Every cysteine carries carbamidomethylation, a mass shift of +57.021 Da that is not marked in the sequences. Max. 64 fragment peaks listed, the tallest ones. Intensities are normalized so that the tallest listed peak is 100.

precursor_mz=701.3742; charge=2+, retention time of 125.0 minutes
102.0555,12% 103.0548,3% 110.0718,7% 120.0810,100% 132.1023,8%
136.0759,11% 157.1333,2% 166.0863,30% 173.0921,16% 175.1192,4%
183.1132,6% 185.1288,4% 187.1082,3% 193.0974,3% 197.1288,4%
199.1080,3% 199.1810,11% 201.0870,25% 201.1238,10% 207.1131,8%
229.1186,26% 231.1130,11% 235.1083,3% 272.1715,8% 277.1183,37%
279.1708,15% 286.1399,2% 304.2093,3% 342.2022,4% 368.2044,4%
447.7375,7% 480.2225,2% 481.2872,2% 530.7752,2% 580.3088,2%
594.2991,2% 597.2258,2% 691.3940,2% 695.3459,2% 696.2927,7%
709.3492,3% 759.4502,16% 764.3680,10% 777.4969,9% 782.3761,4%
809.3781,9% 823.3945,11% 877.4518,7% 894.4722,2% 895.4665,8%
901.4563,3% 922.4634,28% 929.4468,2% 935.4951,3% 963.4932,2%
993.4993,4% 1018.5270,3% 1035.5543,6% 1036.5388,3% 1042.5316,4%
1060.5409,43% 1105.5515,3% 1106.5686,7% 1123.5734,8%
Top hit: LDLPNRPETSFL, probability 0.99
Formula: C63H100N16O20
Error: +2.8 ppm
Matched intensity: 42%
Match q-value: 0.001
Source protein: Myoferlin (MYOF, Q9NZM1)
Species: Homo sapiens
Observed mass: 1400.734 Da
Peptide ends: one end was not made by the enzyme
Peak assignments: 102.0555: E immonium | 120.0810: F immonium | 132.1023: y1 | 201.1238: a2 | 229.1186: b2 | 279.1708: y2 | 342.2022: b3 | 368.2044: internal PNR | 481.2872: internal LPNR | 530.7752: y9^2 | 594.2991: internal PNRPE | 691.3940: b6-18 | 695.3459: internal PNRPET | 935.4951: b8 | 963.4932: y8 | 1018.5270: b9-18 | 1036.5388: b9 | 1042.5316: y9-18 | 1060.5409: y9 | 1123.5734: b10

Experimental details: The sample derives from Homo sapiens. Sample details: material: brain microvessels; extract: tryptic peptides (FASP). The digesting enzyme was trypsin. Instrument = Q Exactive HF; fragmentation = HCD.